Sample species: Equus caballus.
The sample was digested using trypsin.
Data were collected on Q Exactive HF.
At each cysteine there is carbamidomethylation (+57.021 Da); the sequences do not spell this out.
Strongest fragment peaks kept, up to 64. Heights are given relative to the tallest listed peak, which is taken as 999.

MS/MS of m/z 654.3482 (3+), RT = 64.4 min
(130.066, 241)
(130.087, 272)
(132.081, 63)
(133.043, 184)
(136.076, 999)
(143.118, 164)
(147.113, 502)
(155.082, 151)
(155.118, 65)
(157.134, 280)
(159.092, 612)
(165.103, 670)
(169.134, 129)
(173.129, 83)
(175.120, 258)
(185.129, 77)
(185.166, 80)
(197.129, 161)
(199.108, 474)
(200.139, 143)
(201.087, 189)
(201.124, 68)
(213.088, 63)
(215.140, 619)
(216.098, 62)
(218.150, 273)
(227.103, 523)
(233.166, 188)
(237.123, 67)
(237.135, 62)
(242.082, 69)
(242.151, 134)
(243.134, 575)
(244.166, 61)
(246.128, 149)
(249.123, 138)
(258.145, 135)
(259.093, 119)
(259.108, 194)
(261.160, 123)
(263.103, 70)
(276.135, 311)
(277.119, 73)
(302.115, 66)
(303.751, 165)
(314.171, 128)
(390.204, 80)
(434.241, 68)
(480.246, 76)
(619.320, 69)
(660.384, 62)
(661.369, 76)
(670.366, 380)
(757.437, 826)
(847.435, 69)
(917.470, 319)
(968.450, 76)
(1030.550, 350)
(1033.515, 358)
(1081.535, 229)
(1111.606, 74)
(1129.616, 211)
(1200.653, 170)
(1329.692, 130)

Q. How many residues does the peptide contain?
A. Residues: 16.

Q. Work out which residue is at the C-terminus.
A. It is lysine (K).

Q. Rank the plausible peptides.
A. IEEFLEAVLCPPRYPK
Confidence: 99%

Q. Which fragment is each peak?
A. {"130.09": "y1-NH3", "133.04": "imm. C(cam)", "136.08": "imm. Y", "147.11": "y1", "215.14": "a2", "243.13": "b2", "244.17": "y2", "314.17": "int(LEA)", "390.20": "y3-NH3", "660.38": "y5", "757.44": "y6", "917.47": "y7", "1030.55": "y8", "1129.62": "y9", "1200.65": "y10", "1329.69": "y11"}
Likely interfering peptide: FQWDLNAWTK, charge 2, m/z 654.83; its peaks: b2 276.14, y3 434.24, y5 619.32, y7 847.44, y8 1033.52